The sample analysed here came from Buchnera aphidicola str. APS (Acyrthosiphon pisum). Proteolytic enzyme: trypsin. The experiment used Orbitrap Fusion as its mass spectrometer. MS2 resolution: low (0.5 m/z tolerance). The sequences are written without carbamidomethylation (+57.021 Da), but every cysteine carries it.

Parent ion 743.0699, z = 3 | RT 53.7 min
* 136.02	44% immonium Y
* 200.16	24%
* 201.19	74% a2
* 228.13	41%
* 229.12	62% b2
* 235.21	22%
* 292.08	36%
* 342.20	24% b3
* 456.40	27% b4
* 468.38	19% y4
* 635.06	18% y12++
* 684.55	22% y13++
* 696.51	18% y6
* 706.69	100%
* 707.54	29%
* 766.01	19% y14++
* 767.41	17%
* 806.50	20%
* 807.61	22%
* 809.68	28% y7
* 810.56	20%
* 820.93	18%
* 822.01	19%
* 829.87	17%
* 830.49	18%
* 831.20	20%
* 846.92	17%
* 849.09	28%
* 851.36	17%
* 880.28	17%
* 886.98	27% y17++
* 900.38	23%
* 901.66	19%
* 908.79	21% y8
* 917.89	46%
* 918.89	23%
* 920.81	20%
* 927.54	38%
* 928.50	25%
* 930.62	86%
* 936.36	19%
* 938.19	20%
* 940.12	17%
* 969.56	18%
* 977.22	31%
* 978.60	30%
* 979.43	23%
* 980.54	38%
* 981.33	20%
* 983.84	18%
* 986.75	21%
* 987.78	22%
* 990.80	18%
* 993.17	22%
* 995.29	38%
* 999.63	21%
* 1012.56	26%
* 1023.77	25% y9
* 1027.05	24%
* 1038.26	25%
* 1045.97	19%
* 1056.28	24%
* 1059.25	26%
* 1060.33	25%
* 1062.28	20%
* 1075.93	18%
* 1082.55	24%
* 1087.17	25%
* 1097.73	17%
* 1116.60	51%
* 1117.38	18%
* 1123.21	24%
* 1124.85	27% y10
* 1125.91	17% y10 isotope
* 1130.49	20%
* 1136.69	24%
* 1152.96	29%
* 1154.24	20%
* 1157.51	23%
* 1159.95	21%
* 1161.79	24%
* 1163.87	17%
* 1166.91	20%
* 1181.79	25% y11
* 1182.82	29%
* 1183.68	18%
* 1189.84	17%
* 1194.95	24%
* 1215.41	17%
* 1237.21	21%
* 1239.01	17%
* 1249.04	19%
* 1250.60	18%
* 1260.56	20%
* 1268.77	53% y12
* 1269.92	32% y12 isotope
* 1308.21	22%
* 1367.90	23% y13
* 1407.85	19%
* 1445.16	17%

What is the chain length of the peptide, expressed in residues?
21 residues.

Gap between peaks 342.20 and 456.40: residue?
The gap amounts to 114.20; the matching residue is asparagine (N) at residue mass 114.04.

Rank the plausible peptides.
DLINIGAYVSGTDVILDHAIK
Chance of being right: 0.99
Other possibilities: none close

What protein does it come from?
Flagellum-specific ATP synthase (fliI, P57178), residues 416 to 436.

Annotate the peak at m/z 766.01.
The ion at m/z 766.01 is y14++, corresponding to the last 14 residues (YVSGTDVILDHAIK), charge 2+.